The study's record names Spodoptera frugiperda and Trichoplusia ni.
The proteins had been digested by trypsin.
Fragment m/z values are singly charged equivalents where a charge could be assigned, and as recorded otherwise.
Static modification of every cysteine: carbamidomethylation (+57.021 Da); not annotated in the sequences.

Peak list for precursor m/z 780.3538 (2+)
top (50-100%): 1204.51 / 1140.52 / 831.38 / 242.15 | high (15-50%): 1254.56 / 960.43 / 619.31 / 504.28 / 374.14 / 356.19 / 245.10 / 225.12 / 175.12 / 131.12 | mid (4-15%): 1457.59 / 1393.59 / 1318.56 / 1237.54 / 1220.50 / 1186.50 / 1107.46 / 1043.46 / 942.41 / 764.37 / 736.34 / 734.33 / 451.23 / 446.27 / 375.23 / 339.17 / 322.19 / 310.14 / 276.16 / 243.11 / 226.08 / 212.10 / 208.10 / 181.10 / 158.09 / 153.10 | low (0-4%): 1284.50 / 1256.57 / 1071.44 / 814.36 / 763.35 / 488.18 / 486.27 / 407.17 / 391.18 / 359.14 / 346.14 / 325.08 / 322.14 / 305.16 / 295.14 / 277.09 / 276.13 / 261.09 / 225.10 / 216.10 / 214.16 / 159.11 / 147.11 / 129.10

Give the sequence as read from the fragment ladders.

Neutral mass 1558.693 Da (precursor m/z 780.3538, 2+).

Series: y; read from: C-terminus; start: water plus a proton (19.018):
y1 175.12: +156.10 = R
y2 276.16: +101.04 = T
y3 375.23: +99.07 = V
y4 504.28: +129.05 = E
y5 619.31: +115.03 = D
y6 734.33: +115.02 = D
y7 831.38: +97.05 = P
y8 960.43: +129.05 = E
y9 1107.46: +147.03 = M(+15.99)
y10 1204.51: +97.05 = P
y11 1318.56: +114.05 = N
Remainder from the last y ion to MH+: 241.14 = a gap that may be L/I + Q (this step gives no order)

b ladder, read from the N-terminal end, beginning with a proton (1.007):
b2 242.15: +241.14 = a gap that may be L/I + Q (this step gives no order)
b3 356.19: +114.04 = N

So far the sequence reads {241.14}NPM[+15.9949]EPDDEVTR, with masses in place of the unread parts.

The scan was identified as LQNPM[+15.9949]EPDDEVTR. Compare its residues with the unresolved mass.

- LQ: calculated 241.143, observed 241.14
Total: 1558.693 Da calculated, 1558.693 Da from the precursor.

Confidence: 99%
Identified fragments: 158.09 -> y1-NH3 | 175.12 -> y1 | 212.10 -> internal NP | 214.16 -> a2 | 225.12 -> b2-NH3 | 242.15 -> b2 | 243.11 -> internal QN | 245.10 -> internal PM[+15.9949] | 276.16 -> y2 | 277.09 -> internal M[+15.9949]E | 339.17 -> b3-NH3 | 356.19 -> b3 | 359.14 -> internal NPM[+15.9949] | 374.14 -> internal PM[+15.9949]E | 375.23 -> y3 | 486.27 -> y4-H2O | 488.18 -> internal NPM[+15.9949]E | 504.28 -> y4 | 619.31 -> y5 | 734.33 -> y6 | 814.36 -> y7-NH3 | 831.38 -> y7 | 942.41 -> y8-H2O | 960.43 -> y8 | 1043.46 -> y9-CH4SO | 1107.46 -> y9 | 1140.52 -> y10-CH4SO | 1186.50 -> y10-H2O | 1204.51 -> y10 | 1254.56 -> y11-CH4SO | 1318.56 -> y11